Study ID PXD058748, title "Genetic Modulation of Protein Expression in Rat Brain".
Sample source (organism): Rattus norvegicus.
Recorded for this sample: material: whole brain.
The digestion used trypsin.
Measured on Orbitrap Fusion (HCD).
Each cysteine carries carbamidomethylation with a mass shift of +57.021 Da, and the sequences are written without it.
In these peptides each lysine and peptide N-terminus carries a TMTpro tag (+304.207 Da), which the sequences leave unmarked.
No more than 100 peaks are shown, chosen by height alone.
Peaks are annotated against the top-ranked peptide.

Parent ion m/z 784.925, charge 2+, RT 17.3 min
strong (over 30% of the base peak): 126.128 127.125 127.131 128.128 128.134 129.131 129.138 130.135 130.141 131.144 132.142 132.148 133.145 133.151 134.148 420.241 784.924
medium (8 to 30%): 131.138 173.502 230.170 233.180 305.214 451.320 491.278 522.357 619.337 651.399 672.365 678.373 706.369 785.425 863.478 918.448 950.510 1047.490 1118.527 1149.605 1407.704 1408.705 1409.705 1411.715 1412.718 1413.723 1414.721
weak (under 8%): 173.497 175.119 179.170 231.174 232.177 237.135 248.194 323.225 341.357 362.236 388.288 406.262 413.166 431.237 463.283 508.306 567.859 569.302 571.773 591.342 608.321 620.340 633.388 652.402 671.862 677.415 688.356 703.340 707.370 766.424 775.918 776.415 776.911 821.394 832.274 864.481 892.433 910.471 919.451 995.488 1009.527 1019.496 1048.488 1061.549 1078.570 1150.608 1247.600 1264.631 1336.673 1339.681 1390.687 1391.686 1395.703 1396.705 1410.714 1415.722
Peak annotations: reporter ion (126.128) | reporter ion (127.125) | reporter ion (127.131) | reporter ion (128.128) | reporter ion (128.134) | reporter ion (129.131) | reporter ion (129.138) | reporter ion (130.135) | reporter ion (130.141) | reporter ion (131.138) | reporter ion (131.144) | reporter ion (132.142) | reporter ion (132.148) | reporter ion (133.145) | reporter ion (133.151) | reporter ion (134.148) | whole tag (305.214) | internal-PDEA (413.166) | b1 (420.241) | y1 (451.320) | a2 (463.283) | b2 (491.278) | y2 (522.357) | a3 (591.342) | b3 (619.337) | b3+i (620.340) | y3-H2O (633.388) | y3 (651.399) | y3+i (652.402) | a4 (678.373) | b4-H2O (688.356) | b4 (706.369) | b4+i (707.370) | y4 (766.424) | precursor-H2O^2 (775.918) | precursor-H2O^2+i (776.415) | precursor-H2O^2+2i (776.911) | precursor^2 (784.924) | precursor^2+i (785.425) | y5 (863.478) | y5+i (864.481) | b6 (918.448) | b6+i (919.451) | y6 (950.510) | a7 (1019.496) | b7 (1047.490) | b7+i (1048.488) | y7-NH3 (1061.549) | y7 (1078.570) | b8 (1118.527) | y8 (1149.605) | y8+i (1150.608)
Candidates, best first:
  DAQSPDEAK	firm, 99%
Chemical formula: C54[13C]14H111N13[15N]4O24
Matched intensity: 80%
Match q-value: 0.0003
From protein: Sister chromatid cohesion protein PDS5 homolog A (Pds5a, A4L9P7)
Protein's organism: Rattus norvegicus
Order not shown by the fragments: none